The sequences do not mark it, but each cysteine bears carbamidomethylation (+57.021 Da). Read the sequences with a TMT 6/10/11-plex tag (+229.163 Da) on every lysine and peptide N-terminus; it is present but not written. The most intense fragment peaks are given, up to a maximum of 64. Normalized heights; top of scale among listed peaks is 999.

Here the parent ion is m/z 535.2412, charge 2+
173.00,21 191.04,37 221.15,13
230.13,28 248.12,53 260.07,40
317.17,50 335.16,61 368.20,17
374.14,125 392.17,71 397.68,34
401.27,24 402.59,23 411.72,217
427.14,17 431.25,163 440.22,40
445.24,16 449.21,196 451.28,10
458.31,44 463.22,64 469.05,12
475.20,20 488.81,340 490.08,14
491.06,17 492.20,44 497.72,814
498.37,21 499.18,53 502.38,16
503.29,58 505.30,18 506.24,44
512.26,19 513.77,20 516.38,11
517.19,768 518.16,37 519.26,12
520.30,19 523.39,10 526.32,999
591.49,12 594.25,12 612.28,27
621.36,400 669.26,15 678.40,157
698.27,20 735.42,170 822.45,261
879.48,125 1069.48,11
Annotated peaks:
y2 191.04
y3 248.12
y4 335.16
y5 392.17
y6 449.21
y7 612.28
b3 401.27
b4 458.31
b5 621.36
b6 678.40
b7 735.42
b8 822.45
b9 879.48
y3-H2O 230.13
y4-H2O 317.17
y5-H2O 374.14
y6-H2O 431.25
b4-H2O 440.22
precursor-H2O^2 526.32
Putative peptide: GGGGYGGSGDG [99%]
Chemical formula: C40[13C]4H65N12[15N]O18
Calculated monoisotopic mass: 1068.4675 Da
Matched intensity: 51%
Cleavage: one end was not made by the enzyme
Residues the ladder does not order: G1-G3, D10-G11

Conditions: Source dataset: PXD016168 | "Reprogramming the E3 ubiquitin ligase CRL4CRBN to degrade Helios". The specimen is from Homo sapiens. Sample conditions: run type: fraction series; strain: Jurkat; material: cells; health: T-cell acute lymphoblastic leukemia cell line; time: 4 hours; tmt channels: vehicle (DMSO) x3, ALV1 1 µM, ALV2 1 µM; fraction: 16. Protease for the digest: trypsin. MS/MS on Orbitrap Fusion Lumos, fragmentation by CID. Fragment m/z values are accurate only to about 0.5.